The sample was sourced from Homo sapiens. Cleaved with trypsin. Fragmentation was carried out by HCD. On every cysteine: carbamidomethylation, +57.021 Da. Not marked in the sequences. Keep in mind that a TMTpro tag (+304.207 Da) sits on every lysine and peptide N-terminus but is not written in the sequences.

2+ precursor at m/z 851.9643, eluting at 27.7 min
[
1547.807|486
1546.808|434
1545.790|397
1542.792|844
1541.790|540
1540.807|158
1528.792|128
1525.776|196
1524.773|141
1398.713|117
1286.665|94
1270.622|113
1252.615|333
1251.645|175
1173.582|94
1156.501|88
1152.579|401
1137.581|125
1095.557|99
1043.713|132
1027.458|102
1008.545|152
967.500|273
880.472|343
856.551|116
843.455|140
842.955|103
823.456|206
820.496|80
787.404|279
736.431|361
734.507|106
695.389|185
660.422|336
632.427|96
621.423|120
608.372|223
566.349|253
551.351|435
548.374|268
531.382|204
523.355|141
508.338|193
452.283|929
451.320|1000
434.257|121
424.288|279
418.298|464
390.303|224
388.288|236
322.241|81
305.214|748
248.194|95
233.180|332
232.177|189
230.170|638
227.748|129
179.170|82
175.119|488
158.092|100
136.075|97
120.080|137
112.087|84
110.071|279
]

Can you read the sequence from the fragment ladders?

Precursor m/z 851.9643 at 2+ works out to 1701.914 Da neutral mass.

In the y series, reading runs from the C-terminus and begins at water plus a proton (19.018):
y1 451.320: +432.302 = K(+304.21)
y2 566.349: +115.029 = D
y3 695.389: +129.040 = E
y? 967.500: +272.111 = residues not identified by this step
y? 1095.557: +128.057 = Q
y? 1152.579: +57.022 = G
y? 1251.645: +99.066 = V
The whole peptide (MH+) lies 451.28 above the last y ion, matching F with the terminal +304.21

b ladder (N-terminus first), start = proton (1.007):
b1 452.283: +451.276 = F with the terminal +304.21
b2 551.351: +99.068 = V
b3 608.372: +57.021 = G
b4 736.431: +128.059 = Q
b5 823.456: +87.025 = S
b6 880.472: +57.016 = G
b7 1008.545: +128.073 = Q
b8 1137.581: +129.036 = E
b9 1252.615: +115.034 = D
Mass difference, last b ion to MH+ minus H2O: 432.30 = K(+304.21)

This spectrum was matched to FVGQSGQEDK, which has a computed mass of 1701.918 Da.

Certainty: 0.99
Peak labels: y1 +K at 451.320; y2 +D at 566.349; y3 +E at 695.389; y6 +SGQ at 967.500; y7 +Q at 1095.557; y8 +G at 1152.579; y9 +V at 1251.645; b1 +F at 452.283; b2 +V at 551.351; b3 +G at 608.372; b4 +Q at 736.431; b5 +S at 823.456; b6 +G at 880.472; b7 +Q at 1008.545; b8 +E at 1137.581; b9 +D at 1252.615; a1 at 424.288; a2 at 523.355; p-H2O++ at 842.955; p-NH3++ at 843.455; imm. F at 120.080; intact tag at 305.214